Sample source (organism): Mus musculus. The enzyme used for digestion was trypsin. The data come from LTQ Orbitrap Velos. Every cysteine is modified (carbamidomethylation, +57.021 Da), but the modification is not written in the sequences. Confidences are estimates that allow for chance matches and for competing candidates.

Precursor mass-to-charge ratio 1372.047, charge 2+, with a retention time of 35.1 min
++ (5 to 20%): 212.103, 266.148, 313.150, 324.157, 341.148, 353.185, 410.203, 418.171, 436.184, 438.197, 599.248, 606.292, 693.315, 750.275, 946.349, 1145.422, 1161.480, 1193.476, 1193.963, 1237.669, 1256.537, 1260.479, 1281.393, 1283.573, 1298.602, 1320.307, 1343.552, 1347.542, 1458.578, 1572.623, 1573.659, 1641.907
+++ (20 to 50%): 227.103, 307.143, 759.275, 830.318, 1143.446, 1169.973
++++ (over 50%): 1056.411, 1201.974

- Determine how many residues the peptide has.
  25 amino acid residues.

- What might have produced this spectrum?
  GGPEPPASSEM[+15.9949]DDNSLSPEACYECK
Assignment confidence: 99%
Close rivals: none close

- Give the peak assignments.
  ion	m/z
y2	307.143
y3	436.184
y4	599.248
y5	759.275
y6	830.318
y9	1143.446
y10	1256.537
y11	1343.552
y13	1572.623
y21^2	1201.974
b3	212.103
b4	341.148
b5	438.197
b7	606.292
b8	693.315
b11	1056.411
y3-H2O	418.171
y21-CH4SO^2	1169.973
y21-NH3^2	1193.476
a4	313.150
a5	410.203
internal PE	227.103
internal PPA	266.148
internal PEP	324.157
internal PEACYE	750.275